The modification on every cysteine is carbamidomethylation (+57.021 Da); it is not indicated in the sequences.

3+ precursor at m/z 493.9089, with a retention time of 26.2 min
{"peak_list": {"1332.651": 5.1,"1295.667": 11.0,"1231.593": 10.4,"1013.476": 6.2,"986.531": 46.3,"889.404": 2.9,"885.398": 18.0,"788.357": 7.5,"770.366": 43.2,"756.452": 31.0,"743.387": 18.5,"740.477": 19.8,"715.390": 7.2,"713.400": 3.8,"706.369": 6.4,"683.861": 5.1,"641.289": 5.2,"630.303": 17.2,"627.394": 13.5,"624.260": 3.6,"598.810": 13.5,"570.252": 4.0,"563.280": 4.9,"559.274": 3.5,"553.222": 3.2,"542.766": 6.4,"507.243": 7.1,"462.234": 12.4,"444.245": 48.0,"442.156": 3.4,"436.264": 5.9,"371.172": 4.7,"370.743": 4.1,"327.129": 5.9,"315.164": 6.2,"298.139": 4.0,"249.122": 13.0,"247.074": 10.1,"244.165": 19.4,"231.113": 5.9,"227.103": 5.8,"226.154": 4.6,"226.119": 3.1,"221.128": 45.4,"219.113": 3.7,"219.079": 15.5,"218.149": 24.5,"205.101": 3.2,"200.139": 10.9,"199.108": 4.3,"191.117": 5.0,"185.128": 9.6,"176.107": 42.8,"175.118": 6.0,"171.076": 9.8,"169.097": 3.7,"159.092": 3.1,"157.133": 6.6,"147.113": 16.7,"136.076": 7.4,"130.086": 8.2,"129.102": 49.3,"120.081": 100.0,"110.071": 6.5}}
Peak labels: {"147.11": "y1 +K", "218.15": "y2 +A", "444.25": "y4 +PE", "559.27": "y5 +D", "770.37": "y7 +PN", "885.40": "y8 +D", "1013.48": "y9 +K", "507.24": "y9^2", "542.77": "y10^2 +A", "1231.59": "y11 +F", "1332.65": "y12 +T", "249.12": "b2 +FT", "129.10": "y1-H2O", "130.09": "y1-NH3", "200.14": "y2-H2O", "231.11": "b2-H2O", "221.13": "a2", "191.12": "internal-FA-CO", "199.11": "internal-PE-CO", "219.11": "internal-FA", "227.10": "internal-PE", "298.14": "internal-PEA", "315.16": "internal-AKD", "327.13": "internal-DPN", "442.16": "internal-DPND", "462.23": "internal-FAKD", "553.22": "internal-PNDPE", "624.26": "internal-PNDPEA", "120.08": "imm. F"}
Putative IDs:
1. FTFAKDPNDPEAK | high, 99%
Formula: C67H98N16O22
Monoisotopic mass: 1478.7042 Da
Explained intensity: 56%
Bonds covered: 10 of 12
Taxon: Sordaria macrospora
Observed mass: 1478.705 Da
Order not fixed by the main ion series: P7-N8, P10-E11
Probably co-isolated: DMLNRIPK (2+, m/z 493.78): y2 244.17, b2 247.07, y5 627.39, b5 630.30, y6 740.48, b6 743.39

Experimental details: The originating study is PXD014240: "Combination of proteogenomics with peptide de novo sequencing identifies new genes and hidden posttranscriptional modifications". The sample was obtained from Sordaria macrospora. Recorded for this sample: strain: R19027 (wild type); genotype: wild type; genome: PRJNA391581; material: mycelium; time: 7 days; medium: BMM liquid medium; method: trypsin digestion, pH 8. Digest: trypsin.